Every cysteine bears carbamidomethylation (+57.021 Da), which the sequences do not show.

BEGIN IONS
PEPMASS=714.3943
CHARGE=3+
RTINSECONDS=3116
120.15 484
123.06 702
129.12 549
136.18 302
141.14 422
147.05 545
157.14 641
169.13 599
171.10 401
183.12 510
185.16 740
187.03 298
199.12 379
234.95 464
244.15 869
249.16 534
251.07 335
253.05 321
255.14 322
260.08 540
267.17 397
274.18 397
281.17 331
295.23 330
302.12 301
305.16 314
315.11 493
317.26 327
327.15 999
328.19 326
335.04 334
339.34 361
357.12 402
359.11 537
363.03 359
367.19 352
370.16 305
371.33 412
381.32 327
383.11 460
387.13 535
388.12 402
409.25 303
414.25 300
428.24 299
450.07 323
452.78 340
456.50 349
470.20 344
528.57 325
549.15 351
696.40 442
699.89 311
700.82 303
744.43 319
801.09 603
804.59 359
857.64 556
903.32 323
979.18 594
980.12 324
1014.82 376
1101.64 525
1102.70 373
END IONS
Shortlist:
#1 IADQISDALLDEILKQDLK (toss-up, 60%)
#2 IADQISDALLDEIIKQDLK (long shot, 35%)
Precursor neutral mass: 2140.161 Da
Matched peaks (top candidate):
  147.05 y1
  260.08 y2
  744.43 y6
  1101.64 y9
  801.09 y14(2+)
  979.18 y17(2+)
  1014.82 y18(2+)
  185.16 b2
  428.24 b4
  157.14 a2
  857.64 y7 or y15(2+)
  1102.70 y9 13C

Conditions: Derived from Buchnera aphidicola str. APS (Acyrthosiphon pisum). Recorded for this sample: strain: APS (symbiont of Acyrthosiphon pisum); material: Buchnera cells isolated from pea aphids; host: Acyrthosiphon pisum line LSR1, 4th instar. The protease here was trypsin. Acquired on Orbitrap Fusion. Fragment masses are of low resolution, good to about 0.5 m/z.